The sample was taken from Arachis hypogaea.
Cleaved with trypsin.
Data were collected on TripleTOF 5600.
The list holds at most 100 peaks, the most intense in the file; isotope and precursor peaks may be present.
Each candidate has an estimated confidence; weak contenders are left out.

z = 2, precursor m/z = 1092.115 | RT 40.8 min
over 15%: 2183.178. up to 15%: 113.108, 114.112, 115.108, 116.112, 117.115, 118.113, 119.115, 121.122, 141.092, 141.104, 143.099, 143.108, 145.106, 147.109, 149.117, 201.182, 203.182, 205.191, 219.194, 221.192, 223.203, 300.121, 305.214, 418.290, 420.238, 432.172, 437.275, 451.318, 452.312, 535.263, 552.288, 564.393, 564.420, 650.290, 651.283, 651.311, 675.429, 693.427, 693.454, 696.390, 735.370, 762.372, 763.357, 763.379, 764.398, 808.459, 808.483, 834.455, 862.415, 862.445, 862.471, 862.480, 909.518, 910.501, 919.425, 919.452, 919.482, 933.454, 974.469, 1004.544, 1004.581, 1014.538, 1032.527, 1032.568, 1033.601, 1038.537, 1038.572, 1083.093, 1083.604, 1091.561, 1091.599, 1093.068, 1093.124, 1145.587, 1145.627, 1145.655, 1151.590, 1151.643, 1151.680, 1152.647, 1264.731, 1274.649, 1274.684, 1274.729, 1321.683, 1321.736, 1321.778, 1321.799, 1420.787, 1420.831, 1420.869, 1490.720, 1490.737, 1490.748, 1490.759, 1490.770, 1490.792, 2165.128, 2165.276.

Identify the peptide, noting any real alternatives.
[iTRAQ8plex]-DDDIVGILETDEIK[iTRAQ8plex]
Probability correct: 0.99

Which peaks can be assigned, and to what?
{"113.108": "reporter ion", "114.112": "reporter ion", "115.108": "reporter ion", "116.112": "reporter ion", "117.115": "reporter ion", "118.113": "reporter ion", "119.115": "reporter ion", "121.122": "reporter ion", "305.214": "whole tag", "420.238": "b1", "451.318": "y1", "535.263": "b2", "564.393": "y2", "650.290": "b3", "675.429": "y3-18", "693.454": "y3", "763.379": "b4", "808.459": "y4", "834.455": "a5", "862.445": "b5", "909.518": "y5", "919.482": "b6", "1014.538": "b7-18", "1032.568": "b7", "1038.572": "y6", "1083.093": "precursor-18^2", "1083.604": "precursor-18^2 isotope", "1145.627": "b8", "1151.643": "y7", "1152.647": "y7 isotope", "1264.731": "y8", "1274.684": "b9", "1321.736": "y9", "1420.831": "y10", "1490.770": "b11", "2183.178": "precursor"}

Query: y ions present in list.
y1, y2, y3, y4, y5, y6, y7, y8, y9 and y10.

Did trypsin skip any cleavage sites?
No site was missed.